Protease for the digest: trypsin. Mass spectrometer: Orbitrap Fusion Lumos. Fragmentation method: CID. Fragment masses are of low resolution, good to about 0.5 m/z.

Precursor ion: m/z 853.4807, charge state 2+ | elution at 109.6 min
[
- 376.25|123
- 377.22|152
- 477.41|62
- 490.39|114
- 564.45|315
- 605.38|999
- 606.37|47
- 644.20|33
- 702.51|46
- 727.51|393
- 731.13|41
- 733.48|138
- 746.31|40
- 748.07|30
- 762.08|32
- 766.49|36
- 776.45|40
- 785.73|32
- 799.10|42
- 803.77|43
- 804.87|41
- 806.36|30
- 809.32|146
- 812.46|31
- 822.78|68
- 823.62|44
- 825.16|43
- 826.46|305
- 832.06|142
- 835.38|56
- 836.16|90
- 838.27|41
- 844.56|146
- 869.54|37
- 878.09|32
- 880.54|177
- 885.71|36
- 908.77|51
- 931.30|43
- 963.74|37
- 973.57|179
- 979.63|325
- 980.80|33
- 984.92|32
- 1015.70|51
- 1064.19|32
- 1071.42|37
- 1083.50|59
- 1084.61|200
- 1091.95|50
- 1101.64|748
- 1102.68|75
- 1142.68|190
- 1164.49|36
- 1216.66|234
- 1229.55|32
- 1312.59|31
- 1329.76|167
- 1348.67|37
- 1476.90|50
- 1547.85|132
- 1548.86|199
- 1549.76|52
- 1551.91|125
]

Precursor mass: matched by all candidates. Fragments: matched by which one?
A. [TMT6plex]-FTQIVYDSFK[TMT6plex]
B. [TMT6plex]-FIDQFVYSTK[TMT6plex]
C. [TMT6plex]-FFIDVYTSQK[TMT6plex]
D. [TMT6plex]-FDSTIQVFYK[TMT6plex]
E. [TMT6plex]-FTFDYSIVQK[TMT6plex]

[TMT6plex]-FIDQFVYSTK[TMT6plex] (B).

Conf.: 0.99
Fragment ions: y1 376.25; y2 477.41; y3 564.45; y4 727.51; y5 826.46; y6 973.57; y7 1101.64; y8 1216.66; y9 1329.76; b1 377.22; b2 490.39; b3 605.38; b4 733.48; b5 880.54; b6 979.63; b7 1142.68; b8 1229.55; y7-NH3 1084.61; p-H2O++ 844.56; b3 iso1 606.37; b6 iso1 980.80; y7 iso1 1102.68